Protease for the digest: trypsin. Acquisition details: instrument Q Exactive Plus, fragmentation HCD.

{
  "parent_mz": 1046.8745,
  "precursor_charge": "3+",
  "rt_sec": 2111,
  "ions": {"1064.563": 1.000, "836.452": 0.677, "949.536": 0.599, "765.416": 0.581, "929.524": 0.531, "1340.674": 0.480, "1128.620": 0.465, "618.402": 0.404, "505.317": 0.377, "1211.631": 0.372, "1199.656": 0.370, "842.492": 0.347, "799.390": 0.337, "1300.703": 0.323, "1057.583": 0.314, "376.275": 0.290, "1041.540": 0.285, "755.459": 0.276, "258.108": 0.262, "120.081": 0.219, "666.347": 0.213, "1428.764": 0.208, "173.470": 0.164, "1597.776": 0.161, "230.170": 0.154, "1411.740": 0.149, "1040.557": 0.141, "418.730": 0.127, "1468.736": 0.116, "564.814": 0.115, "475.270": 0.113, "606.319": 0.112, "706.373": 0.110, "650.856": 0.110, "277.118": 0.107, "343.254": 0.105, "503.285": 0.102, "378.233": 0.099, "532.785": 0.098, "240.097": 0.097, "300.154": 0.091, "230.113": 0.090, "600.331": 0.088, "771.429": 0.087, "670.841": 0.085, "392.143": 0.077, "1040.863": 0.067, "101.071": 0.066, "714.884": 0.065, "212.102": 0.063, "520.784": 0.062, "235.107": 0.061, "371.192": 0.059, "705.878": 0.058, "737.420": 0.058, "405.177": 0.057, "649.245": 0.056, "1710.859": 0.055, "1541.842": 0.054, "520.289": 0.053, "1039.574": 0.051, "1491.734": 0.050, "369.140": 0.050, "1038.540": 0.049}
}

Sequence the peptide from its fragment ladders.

Precursor neutral mass is 3137.602 Da (m/z 1046.8745, charge state 3+).

y ions read from the C-terminal end; the starting point is water plus a proton (19.018):
y1 376.275: +357.257 = K(+229.16)
y2 505.317: +129.042 = E
y3 618.402: +113.085 = L/I
y4 755.459: +137.057 = H
y5 842.492: +87.033 = S
y6 929.524: +87.032 = S
y7 1057.583: +128.059 = Q
y8 1128.620: +71.037 = A
y9 1199.656: +71.036 = A
y10 1300.703: +101.047 = T
y11 1428.764: +128.061 = Q
y12 1541.842: +113.078 = L/I
Delta (MH+ - last y): 1596.77 = an unresolved gap

b ladder as read from the N-terminus, with a proton (1.007) as the base:
b1 343.254: +342.247 = L/I with the terminal +229.16
b2 503.285: +160.031 = C(+57.02)
b3 666.347: +163.062 = Y
b4 765.416: +99.069 = V
b5 836.452: +71.036 = A
b6 949.536: +113.084 = L/I
b7 1064.563: +115.027 = D
b8 1211.631: +147.068 = F
b9 1340.674: +129.043 = E
b10 1468.736: +128.062 = Q
b11 1597.776: +129.040 = E
b12 1710.859: +113.083 = L/I

So the match is (tmt)-LC(cam)YVALDFEQEIQTAAQSSHLEK(tmt), and its mass works out to 3137.611 Da. The ladders do not distinguish L from I.

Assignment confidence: secure
Marked peaks:
1064.563,b7
836.452,b5
949.536,b6
765.416,b4
929.524,y6
1340.674,b9
1128.620,y8
618.402,y3
505.317,y2
1211.631,b8
1199.656,y9
842.492,y5
1300.703,y10
1057.583,y7
376.275,y1
755.459,y4
258.108,EQ internal
120.081,imm. F
666.347,b3
1428.764,y11
1597.776,b11
230.170,whole tag
1411.740,y11-NH3
1040.557,y7-NH3
1468.736,b10
564.814,y8 2+
706.373,y11-NH3 2+
650.856,y10 2+
277.118,FE internal
343.254,b1
503.285,b2
378.233,y4 2+
240.097,EQ-H2O internal
300.154,ALD internal
230.113,QT internal
600.331,y9 2+
771.429,y12 2+
392.143,DFE internal
1040.863,precursor-H2O 3+
101.071,imm. Q
714.884,y11 2+
212.102,QT-H2O internal
520.784,y7-NH3 2+
371.192,QEI internal
705.878,y11-H2O 2+
737.420,a4
405.177,FEQ internal
1710.859,b12
1541.842,y12
520.289,y7-H2O 2+
1039.574,y7-H2O